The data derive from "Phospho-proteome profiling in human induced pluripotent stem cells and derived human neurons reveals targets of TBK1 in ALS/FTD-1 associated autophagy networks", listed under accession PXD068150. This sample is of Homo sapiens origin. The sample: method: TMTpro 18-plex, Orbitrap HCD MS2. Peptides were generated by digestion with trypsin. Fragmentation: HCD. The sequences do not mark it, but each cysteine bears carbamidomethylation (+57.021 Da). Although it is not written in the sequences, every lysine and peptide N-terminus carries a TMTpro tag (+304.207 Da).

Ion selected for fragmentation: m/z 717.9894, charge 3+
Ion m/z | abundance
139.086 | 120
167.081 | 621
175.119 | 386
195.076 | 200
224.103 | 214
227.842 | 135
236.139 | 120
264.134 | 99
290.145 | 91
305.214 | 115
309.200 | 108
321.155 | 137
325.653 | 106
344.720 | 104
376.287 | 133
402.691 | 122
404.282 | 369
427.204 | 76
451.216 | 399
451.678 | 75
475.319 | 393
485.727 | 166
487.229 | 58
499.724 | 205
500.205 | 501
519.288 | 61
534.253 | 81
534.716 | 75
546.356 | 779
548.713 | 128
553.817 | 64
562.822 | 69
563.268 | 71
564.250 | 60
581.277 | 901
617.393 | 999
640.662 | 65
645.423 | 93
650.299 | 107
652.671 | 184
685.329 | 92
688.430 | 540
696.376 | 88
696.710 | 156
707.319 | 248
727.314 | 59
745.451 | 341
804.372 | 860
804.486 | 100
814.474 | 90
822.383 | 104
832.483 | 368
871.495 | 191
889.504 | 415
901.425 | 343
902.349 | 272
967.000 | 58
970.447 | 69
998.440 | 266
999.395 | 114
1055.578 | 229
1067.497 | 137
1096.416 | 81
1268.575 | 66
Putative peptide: VAAAAGSGPS[Phospho]PPGS[Phospho]PGHDR
How sure: very strong, 99%
Precursor mass error: -0.4 ppm
Explained intensity: 71%
Backbone bonds with an ion: 14 of 18
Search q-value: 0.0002
Protein: Phosphatidylinositol 4-kinase type 2-alpha (PI4K2A, Q9BTU6)
Residues: 38-56
Organism: Homo sapiens
Measured neutral mass: 2150.946 Da
Stretches of unproven order: P9-S10, P12-S14, P15-G16
Peak assignments: b4 617.393, y5 581.277, y8-H3PO4 804.372, b3 546.356, b5 688.430, y9^2 500.205, b8 889.504, y9-H3PO4^2 451.216, b2 475.319, y1 175.119, b1 404.282, b7 832.483, y9-H3PO4 901.425, b6 745.451, y8 902.349, y7-H3PO4 707.319, b10-H3PO4 1055.578, b8-H2O 871.495, a1 376.287, y8-H3PO4^2 402.691, cleaved tag 305.214, y9 999.395, y6-H3PO4 650.299, y6-H3PO4^2 325.653, a7 804.486, p-H3PO4^3 685.329, y2 290.145, b7-H2O 814.474, y3 427.204, y8^2 451.678, y10-H3PO4^2 534.716, y5-H2O 563.268, y5-NH3 564.250